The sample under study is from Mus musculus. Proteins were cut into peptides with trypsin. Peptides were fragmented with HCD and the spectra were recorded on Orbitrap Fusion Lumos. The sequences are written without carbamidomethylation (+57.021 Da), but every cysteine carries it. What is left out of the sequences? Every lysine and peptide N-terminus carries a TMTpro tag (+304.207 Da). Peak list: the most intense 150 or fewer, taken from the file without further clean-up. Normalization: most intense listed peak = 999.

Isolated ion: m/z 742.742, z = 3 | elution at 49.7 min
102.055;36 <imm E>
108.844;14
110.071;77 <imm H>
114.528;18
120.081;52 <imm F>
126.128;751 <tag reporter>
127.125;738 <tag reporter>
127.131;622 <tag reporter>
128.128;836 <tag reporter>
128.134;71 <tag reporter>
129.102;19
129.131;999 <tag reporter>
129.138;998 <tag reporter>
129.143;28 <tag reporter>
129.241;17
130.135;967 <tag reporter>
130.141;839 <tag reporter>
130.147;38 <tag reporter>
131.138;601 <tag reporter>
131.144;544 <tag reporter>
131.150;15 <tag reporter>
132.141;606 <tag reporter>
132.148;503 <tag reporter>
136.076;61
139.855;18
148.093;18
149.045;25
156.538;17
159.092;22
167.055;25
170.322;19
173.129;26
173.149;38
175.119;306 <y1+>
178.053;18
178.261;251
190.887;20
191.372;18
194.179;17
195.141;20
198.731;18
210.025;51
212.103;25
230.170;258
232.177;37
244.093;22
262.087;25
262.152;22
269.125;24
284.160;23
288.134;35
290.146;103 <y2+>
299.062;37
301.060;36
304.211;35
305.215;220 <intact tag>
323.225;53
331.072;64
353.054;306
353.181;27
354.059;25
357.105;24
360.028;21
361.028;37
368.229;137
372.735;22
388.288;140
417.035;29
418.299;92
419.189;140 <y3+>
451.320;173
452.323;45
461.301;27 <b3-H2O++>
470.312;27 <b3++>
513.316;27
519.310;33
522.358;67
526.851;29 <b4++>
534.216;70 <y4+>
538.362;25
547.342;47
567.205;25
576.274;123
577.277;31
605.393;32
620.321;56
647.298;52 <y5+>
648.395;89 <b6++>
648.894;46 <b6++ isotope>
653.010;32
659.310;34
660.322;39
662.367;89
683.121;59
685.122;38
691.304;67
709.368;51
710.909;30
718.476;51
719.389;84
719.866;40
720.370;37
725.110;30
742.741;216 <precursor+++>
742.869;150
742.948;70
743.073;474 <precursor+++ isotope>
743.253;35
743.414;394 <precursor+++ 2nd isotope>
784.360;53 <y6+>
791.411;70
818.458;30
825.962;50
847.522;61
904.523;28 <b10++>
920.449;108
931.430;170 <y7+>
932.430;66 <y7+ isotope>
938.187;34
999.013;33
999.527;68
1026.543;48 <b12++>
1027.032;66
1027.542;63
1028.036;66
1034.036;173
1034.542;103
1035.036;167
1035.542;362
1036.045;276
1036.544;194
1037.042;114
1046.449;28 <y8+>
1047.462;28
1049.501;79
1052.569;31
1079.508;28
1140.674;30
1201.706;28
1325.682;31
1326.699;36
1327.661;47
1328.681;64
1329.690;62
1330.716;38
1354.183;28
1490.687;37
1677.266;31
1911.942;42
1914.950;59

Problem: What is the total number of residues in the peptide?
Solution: 13 residues.

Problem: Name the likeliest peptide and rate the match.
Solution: {"KTTLQDFHLDEDR": "almost certain"}